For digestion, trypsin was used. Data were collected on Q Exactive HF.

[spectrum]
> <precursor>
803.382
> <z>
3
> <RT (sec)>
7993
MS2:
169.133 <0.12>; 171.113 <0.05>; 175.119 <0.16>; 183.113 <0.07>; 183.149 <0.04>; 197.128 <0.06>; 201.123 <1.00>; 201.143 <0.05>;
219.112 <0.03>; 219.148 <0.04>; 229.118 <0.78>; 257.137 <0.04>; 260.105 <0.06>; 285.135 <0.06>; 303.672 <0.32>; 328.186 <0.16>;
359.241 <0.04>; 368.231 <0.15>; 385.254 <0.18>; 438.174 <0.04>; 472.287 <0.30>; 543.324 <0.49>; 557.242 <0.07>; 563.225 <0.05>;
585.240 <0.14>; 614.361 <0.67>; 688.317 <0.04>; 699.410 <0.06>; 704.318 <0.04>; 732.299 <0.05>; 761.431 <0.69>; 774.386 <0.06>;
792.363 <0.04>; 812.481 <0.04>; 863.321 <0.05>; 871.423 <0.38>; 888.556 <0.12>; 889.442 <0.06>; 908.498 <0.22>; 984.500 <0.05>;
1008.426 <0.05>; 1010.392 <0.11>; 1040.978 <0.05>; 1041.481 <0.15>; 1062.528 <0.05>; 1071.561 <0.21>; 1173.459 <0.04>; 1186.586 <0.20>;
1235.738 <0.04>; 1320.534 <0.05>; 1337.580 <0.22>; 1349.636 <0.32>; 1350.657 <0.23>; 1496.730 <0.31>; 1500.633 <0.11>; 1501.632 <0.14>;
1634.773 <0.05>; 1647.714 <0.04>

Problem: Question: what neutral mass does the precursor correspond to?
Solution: Take the m/z, subtract 1.00728, multiply what remains by 3, and you get 2407.124 Da.

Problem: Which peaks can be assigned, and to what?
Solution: y1 = 175.119, y3 = 385.254, y4 = 472.287, y5 = 543.324, y6 = 614.361, y7 = 761.431, y8 = 908.498, y9 = 1071.561, y10 = 1186.586, y12 = 1496.730, y17++ = 1040.978, b2 = 229.118, b3 = 328.186, b11 = 1337.580, b12 = 1500.633, b13 = 1647.714, y3-NH3 = 368.231, b9-H2O = 1041.481, a2 = 201.123, int FA = 219.112, int HF-CO = 257.137, int HF = 285.135, int GNEH = 438.174, int HFYD = 563.225, b12 isotope = 1501.632

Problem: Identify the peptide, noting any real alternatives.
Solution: DLVFGNEHFYDYFFAASPIR (confidence 99%)

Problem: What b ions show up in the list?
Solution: b2, b3, b11, b12 and b13.

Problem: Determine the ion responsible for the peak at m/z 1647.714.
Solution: m/z 1647.714 is labelled b13, which refers to the first 13 residues (DLVFGNEHFYDYF), charge 1+.

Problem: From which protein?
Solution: Phosphoenolpyruvate carboxylase (ppc, Q8DV10), residues 697 to 716.

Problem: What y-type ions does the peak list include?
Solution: y1, y3, y4, y5, y6, y7, y8, y9, y10, y12 and y17.